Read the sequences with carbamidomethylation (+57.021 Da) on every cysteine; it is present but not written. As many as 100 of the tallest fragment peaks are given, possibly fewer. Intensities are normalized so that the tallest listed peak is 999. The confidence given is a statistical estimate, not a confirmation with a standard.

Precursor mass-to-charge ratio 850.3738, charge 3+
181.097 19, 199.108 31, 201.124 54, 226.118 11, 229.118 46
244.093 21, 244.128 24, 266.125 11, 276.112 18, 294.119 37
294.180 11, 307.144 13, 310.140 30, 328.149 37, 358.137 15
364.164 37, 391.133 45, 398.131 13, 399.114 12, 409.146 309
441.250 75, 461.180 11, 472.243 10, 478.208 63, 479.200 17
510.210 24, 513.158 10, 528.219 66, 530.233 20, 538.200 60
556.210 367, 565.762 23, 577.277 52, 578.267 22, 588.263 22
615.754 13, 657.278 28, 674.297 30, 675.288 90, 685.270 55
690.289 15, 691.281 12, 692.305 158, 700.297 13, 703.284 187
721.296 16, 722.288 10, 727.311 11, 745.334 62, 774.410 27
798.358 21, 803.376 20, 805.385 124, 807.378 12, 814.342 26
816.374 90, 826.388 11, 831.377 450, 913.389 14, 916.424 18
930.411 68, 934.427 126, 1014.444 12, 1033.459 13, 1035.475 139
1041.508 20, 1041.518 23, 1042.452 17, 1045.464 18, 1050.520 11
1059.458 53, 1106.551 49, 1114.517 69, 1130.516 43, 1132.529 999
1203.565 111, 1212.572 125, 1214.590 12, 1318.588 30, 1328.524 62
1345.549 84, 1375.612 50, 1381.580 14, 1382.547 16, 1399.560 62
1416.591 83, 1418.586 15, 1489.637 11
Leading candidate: VEDKSDAANENGDAPTEIDVNGCK with an M+1 precursor
Reliability: almost certain
Source protein: Conserved repeat domain protein (Fjoh_3952, A5FCV7)
Location: 3069-3092
Species: Flavobacterium johnsoniae
Peak labels: y10+ 1132.53; y6+ 692.31; y9+ 1035.48; y8+ 934.43; y7+ 805.39; y11+ 1203.57; b6+ M+1 675.29; b8+ 816.37; b13+ 1345.55; b14+ 1416.59; y10-H2O+ 1114.52; b9+ 930.41; y4+ 478.21; b7+ 745.33; b14-NH3+ 1399.56; b13-NH3+ 1328.52; a2+ 201.12; b10+ 1059.46; y5+ 577.28; y13+ 1375.61; b2+ 229.12; y3+ 364.16; int(PTE) 328.15; int(PT) 199.11; b6+ 674.30; int(PTE-H2O) 310.14; y12+ 1318.59; b6-NH3+ 657.28; int(DK) 244.13; int(NE) 244.09; b8-H2O+ 798.36; b10++ 530.23; int(PT-H2O) 181.10; y8-H2O+ 916.42; int(NEN) 358.14; b9-NH3+ 913.39; y2+ 307.14; y14+ 1489.64; y4-NH3+ 461.18; b4+ 472.24

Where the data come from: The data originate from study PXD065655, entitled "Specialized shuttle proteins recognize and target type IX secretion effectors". In terms of species, the sample is from Flavobacterium johnsoniae. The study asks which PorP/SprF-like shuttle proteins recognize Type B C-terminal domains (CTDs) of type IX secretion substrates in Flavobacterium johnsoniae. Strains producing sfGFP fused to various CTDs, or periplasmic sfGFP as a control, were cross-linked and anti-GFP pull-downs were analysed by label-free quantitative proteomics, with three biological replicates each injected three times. Conditions of this sample: strain: CJ1827 (streptomycin-resistant derivative of ATCC 17061); material: cell lysate; medium: Casitone Yeast Extract (CYE); extract: anti-GFP co-immunoprecipitation after DSSO cross-linking. Proteolysis: trypsin. MS instrument: Q Exactive Plus. Processing: isotope clusters collapsed and converted to charge 1; other peaks left as measured.